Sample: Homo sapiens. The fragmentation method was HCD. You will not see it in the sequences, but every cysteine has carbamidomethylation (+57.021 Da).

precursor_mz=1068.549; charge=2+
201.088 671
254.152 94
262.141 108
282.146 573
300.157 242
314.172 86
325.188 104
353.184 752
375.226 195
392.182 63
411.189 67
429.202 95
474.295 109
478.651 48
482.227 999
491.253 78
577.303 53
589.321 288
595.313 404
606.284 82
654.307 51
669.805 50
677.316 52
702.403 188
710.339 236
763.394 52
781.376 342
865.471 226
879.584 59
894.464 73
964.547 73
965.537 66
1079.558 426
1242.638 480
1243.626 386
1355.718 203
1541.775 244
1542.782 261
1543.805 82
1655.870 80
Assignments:
262.14  y2
375.23  y3
474.30  y4
589.32  y5
702.40  y6
865.47  y7
964.55  y8
1079.56  y9
1242.64  y10
1355.72  y11
1541.78  y13
282.15  b3
353.18  b4
482.23  b5
595.31  b6
710.34  b7
781.38  b8
894.46  b9
577.30  b6-H2O
254.15  a3
325.19  a4
201.09  internal-AE
300.16  internal-VAE
314.17  internal-AEI
392.18  internal-LYD
429.20  internal-AEID
491.25  internal-LYDV
1542.78  y13 M+1
Potential peptides:
* [-17.0265]-QAVAEIDALYDVYLDVIDK (0.99)
Modified residues: cyclisation to pyroglutamate on the N-terminus; Molecular formula: C98H150N20O33; Monoisotopic mass: 2135.0674 Da; Explained intensity: 88%; Backbone bonds with an ion: 15 of 18